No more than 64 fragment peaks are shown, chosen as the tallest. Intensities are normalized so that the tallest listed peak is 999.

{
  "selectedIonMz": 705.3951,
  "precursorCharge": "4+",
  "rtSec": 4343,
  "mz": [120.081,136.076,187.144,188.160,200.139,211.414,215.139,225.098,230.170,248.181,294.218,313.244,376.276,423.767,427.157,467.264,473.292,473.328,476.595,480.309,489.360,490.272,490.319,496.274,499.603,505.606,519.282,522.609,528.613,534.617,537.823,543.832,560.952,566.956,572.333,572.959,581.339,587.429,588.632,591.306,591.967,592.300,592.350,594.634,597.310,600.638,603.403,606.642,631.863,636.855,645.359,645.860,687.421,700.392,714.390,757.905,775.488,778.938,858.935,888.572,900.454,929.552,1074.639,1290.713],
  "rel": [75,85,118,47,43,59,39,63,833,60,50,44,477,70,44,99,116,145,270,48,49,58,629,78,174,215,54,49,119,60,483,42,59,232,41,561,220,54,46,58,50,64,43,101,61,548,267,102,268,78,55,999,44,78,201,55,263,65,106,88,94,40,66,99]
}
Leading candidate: (+229.16)-K(+229.16)VC(+57.02)IDSEHSSDTLLATLNK(+229.16) (confidence 0.99)
Formula: C113[13C]12H211N28[15N]3O39S
Theoretical neutral mass: 2817.5515 Da
Mass error: -0.1 ppm
Bond coverage: 16 of 18
Protein's organism: Mus musculus
Matched peaks: 187.144 -> int(TL-CO) | 215.139 -> int(TL) | 225.098 -> int(HS) | 230.170 -> tag ion | 294.218 -> b1++ | 376.276 -> y1+ | 423.767 -> b3++ | 427.157 -> int(HSSD) | 473.292 -> y2-NH3+ | 476.595 -> b8+++ | 480.309 -> b4++ | 490.319 -> y2+ | 505.606 -> b9+++ | 534.617 -> b10+++ | 537.823 -> b5++ | 572.333 -> b6-H2O++ | 572.959 -> b11+++ | 581.339 -> b6++ | 587.429 -> b1+ | 603.403 -> y3+ | 606.642 -> b12+++ | 636.855 -> b7-H2O++ | 645.860 -> b7++ | 687.421 -> y4-NH3+ | 714.390 -> b8++ | 757.905 -> b9++ | 775.488 -> y5+ | 858.935 -> b11++ | 888.572 -> y6+ | 900.454 -> b12-H2O++ | 1074.639 -> b5+ | 1290.713 -> b7+

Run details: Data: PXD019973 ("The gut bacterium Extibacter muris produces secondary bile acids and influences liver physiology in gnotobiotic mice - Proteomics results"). Organism(s): Mus musculus. Experimental condition: material: liver. The sample was digested using trypsin. MS used: Q Exactive HF.